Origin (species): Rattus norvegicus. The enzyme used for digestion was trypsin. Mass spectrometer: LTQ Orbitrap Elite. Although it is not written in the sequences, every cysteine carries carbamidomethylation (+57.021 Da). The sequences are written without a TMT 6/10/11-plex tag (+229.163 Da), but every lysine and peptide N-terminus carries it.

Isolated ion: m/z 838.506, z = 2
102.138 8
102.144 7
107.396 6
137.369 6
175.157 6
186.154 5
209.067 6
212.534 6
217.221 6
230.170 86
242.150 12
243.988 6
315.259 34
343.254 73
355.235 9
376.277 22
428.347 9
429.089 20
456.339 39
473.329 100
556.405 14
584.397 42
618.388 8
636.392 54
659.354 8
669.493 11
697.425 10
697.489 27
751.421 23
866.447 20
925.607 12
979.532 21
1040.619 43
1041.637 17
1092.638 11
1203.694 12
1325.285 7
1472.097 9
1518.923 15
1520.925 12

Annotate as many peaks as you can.
376.277 (y1); 473.329 (y2); 636.392 (y3); 751.421 (y4); 866.447 (y5); 979.532 (y6); 343.254 (b1); 456.339 (b2); 584.397 (b3); 1040.619 (b7); 1203.694 (b8); 315.259 (a1); 428.347 (a2); 556.405 (a3); 242.150 (int(IQ)); 355.235 (int(IQL)); 230.170 (intact tag)

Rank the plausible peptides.
IIQLLDDYPK
Chance of being right: 99%